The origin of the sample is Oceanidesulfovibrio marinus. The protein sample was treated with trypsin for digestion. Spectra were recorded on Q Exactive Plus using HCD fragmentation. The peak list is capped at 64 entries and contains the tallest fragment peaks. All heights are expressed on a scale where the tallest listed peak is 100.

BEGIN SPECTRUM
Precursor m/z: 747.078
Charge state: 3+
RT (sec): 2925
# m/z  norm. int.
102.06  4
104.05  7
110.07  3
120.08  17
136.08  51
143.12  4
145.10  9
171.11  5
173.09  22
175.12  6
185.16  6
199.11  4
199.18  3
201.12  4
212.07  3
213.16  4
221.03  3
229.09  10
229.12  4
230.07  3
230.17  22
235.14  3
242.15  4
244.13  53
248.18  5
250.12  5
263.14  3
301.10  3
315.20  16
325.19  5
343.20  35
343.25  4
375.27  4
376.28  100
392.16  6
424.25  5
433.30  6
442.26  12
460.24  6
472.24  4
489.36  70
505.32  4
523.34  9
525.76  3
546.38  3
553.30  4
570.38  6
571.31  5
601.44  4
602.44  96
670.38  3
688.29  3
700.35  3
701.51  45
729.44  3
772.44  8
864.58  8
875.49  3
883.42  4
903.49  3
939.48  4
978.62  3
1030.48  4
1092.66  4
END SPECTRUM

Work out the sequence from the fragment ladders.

For the precursor at m/z 747.078 in charge state 3+, the neutral mass is 2238.212 Da.

The y ions, taken from the C-terminus, build up from water plus a proton (19.018):
y1 376.28: +357.26 = K(+229.16)
y2 489.36: +113.08 = L/I
y3 602.44: +113.08 = L/I
y4 701.51: +99.07 = V
y5 864.58: +163.07 = Y
y6 978.62: +114.04 = N
y7 1092.66: +114.04 = N
What is left from the last y ion to MH+: 1146.56 = unidentified residues

Beginning at a proton (1.007), read the b ions from the N-terminus:
b2 173.09: +172.08 = a gap that could be A + T
b3 244.13: +71.04 = A
b4 343.20: +99.07 = V
b5 442.26: +99.06 = V
b6 571.31: +129.05 = E
b7 700.35: +129.04 = E

Between the cleavages of b 700.35 and y 1092.66, by the precursor mass: 447.22 = unidentified residues

What the steps support is [gap 172.08]AVVEE[gap 447.22]NNYVLLK(tmt); they leave the rest open. L stands for leucine or isoleucine, which have the same mass.

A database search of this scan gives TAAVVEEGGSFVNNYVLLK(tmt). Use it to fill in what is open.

TA weighs 172.085, for the gap of 172.08.
GGSFV weighs 447.212, for the gap of 447.22.
Peptide mass: 2238.210 Da (calculated).

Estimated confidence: 0.99
Matched peaks: y1 (376.28); y3 (602.44); y2 (489.36); b3 (244.13); immonium Y (136.08); y4 (701.51); b4 (343.20); intact tag (230.17); b2 (173.09); immonium F (120.08); a4 (315.20); b5 (442.26); internal NN (229.09); a2 (145.10); y5 (864.58); internal NNY (392.16); internal VL-CO (185.16); b5-H2O (424.25); b4-H2O (325.19); internal AV (171.11); b6 (571.31); internal AV-CO (143.12); internal VL (213.16); b10-H2O (883.42); b11-H2O (1030.48); b6-H2O (553.30); internal VE-CO (201.12); internal AAV (242.15); y7 (1092.66); immonium E (102.06); internal VE (229.12); b7 (700.35); y6 (978.62); internal YV-CO (235.14); internal YV (263.14)